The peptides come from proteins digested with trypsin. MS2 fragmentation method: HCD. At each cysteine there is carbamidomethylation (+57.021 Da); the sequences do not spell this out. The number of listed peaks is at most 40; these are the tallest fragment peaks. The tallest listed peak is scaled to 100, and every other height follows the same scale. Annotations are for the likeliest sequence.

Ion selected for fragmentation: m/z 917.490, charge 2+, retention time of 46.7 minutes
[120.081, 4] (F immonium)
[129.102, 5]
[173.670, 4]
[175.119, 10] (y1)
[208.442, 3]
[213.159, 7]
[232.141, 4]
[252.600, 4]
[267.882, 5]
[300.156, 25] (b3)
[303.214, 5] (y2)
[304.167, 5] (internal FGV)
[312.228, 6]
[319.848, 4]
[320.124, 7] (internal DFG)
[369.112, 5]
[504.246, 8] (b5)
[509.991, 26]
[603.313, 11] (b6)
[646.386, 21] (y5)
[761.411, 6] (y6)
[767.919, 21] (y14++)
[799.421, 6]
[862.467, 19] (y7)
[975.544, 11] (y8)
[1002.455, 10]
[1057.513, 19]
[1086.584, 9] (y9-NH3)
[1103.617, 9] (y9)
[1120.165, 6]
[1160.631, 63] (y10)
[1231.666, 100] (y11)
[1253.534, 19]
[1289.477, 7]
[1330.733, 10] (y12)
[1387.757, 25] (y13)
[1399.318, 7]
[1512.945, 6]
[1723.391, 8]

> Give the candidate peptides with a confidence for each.
LADFGVAGQLTDTQ[+0.9840]IKR
ID confidence: 99%
Not ruled out: none close

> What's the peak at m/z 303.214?
The m/z 303.214 peak is y2, meaning the last 2 residues (KR), charge 1+.

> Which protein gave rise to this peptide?
Serine/threonine-protein kinase 24 (STK24, Q9Y6E0), residues 172 to 188; it is shared, with other genes numbering 2.